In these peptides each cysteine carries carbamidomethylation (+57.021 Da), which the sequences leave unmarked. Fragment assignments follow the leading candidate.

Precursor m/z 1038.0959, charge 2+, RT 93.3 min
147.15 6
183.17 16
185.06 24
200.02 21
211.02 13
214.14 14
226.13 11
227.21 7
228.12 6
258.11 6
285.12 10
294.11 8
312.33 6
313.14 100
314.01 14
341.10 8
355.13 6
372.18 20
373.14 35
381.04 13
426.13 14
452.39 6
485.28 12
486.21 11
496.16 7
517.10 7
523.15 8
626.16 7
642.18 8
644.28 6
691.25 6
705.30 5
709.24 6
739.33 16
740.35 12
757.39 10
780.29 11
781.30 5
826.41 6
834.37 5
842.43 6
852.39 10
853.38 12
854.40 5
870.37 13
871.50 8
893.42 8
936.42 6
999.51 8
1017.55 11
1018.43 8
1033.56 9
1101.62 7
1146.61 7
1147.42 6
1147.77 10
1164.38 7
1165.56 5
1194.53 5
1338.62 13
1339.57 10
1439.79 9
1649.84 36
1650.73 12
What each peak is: {"147.15": "y1+", "373.14": "y3+", "486.21": "y4+", "780.29": "y6+", "893.42": "y7+", "1194.53": "y10+", "1338.62": "y12+", "1439.79": "y13+", "1649.84": "y15+", "185.06": "b2+", "313.14": "b3+", "426.13": "b4+", "523.15": "b5+", "258.11": "y2-H2O+", "355.13": "y3-H2O+", "285.12": "a3+", "781.30": "y6+ isotope", "1339.57": "y12+ isotope", "1650.73": "y15+ isotope"}
Hits:
* IAQLPLTGSTSIIFFLPQ[Deamidated]K | probable, 95%
Modifications: deamidation on Q18 | Precursor error: +2.8 ppm | Matched intensity: 45% | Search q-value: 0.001

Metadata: The enzyme used for digestion was trypsin. Dissociation method: HCD. Fragment masses are of low resolution, good to about 0.5 m/z.